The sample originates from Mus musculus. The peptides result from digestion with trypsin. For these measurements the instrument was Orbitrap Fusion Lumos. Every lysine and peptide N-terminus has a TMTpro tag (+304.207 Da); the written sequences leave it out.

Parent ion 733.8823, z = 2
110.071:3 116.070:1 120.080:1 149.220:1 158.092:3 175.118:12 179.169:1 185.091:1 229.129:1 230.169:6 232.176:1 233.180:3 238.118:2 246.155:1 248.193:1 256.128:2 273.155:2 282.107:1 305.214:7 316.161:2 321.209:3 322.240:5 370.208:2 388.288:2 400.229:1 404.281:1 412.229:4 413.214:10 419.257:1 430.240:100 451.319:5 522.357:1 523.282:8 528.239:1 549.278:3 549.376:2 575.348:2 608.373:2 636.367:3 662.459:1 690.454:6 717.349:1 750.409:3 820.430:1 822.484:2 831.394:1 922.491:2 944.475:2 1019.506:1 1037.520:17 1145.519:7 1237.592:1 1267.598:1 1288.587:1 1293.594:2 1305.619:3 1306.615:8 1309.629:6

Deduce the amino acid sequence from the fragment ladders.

The precursor appears at m/z 733.8823 with charge 2+; its neutral mass is 1465.750 Da.

The y ladder begins at 19.018 (water plus a proton) and is read from the C-terminus:
y1 175.118: +156.100 = R
y2 246.155: +71.037 = A
y4 430.240: +184.085 = a gap that may be P + S (this step gives no order)
y? 717.349: +287.109 = a gap that may be T + W (this step gives no order)
y? 831.394: +114.045 = N
y? 944.475: +113.081 = L/I
Whole peptide (MH+) minus the last y ion: 522.28 = a gap that may be A + M(+15.99), or M + S, after taking off the terminal +304.21 (this step gives no order)

The b series goes from the N-terminus, and its starting value is a proton (1.007):
b? 523.282: +522.275 = a gap that may be A + M(+15.99), or M + S, after taking off the terminal +304.21 (this step gives no order)
b? 636.367: +113.085 = L/I
b? 750.409: +114.042 = N
b? 922.491: +172.082 = a gap that may be A + T (this step gives no order)
b? 1037.520: +115.029 = D

The steps fix (522.275 Da)LN(172.082 Da)D(184.085 Da)AR, where a mass stands for residues that they leave open. I and L are not distinguished.

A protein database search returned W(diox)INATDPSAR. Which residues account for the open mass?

522.275: (tmtpro)-W(diox), 522.276 by calculation
172.082: AT, 172.085 by calculation
184.085: PS, 184.085 by calculation
The whole peptide comes to 1465.749 Da, against 1465.750 measured.

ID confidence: 0.90
Labelled peaks:
y1-NH3: 158.092
y1: 175.118
int PS: 185.091
y2-NH3: 229.129
int PSA-H2O: 238.118
y2: 246.155
int PSA: 256.128
cleaved tag: 305.214
y3-NH3: 316.161
y4-H2O: 412.229
y4-NH3: 413.214
y4: 430.240
b1: 523.282
y5-NH3: 528.239
a2: 608.373
b2: 636.367
y7: 717.349
b3: 750.409
y8: 831.394
b5: 922.491
y9: 944.475
b6-H2O: 1019.506
b6: 1037.520